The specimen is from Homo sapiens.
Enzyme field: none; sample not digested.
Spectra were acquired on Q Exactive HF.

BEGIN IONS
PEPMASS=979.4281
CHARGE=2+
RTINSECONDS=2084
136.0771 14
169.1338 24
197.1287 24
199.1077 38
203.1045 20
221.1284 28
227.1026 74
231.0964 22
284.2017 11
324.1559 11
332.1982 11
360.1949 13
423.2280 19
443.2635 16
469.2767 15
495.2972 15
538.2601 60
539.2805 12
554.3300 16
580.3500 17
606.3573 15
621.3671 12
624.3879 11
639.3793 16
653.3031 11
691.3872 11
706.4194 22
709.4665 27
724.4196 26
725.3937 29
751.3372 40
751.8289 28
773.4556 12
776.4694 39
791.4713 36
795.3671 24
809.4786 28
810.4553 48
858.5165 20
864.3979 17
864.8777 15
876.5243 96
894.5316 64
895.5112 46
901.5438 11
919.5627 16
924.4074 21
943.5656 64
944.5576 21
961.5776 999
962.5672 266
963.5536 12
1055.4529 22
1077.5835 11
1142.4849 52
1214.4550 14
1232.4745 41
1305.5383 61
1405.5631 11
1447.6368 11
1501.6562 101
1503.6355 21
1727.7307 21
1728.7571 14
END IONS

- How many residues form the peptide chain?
  17 residues in total.

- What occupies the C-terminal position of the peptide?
  A = alanine.

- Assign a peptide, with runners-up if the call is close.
  TEPEPVYSMEAADYREA
Match confidence: 0.99

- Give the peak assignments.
  538.2601 y4; 795.3671 y7; 924.4074 y8; 1055.4529 y9; 1142.4849 y10; 1305.5383 y11; 1501.6562 y13; 751.3372 y13²⁺; 1727.7307 y15; 864.3979 y15²⁺; 231.0964 b2; 653.3031 b6; 203.1045 a2; 136.0771 immonium Y

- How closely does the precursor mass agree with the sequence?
  We calculate m/z 979.4278, so the error is +0.3 ppm.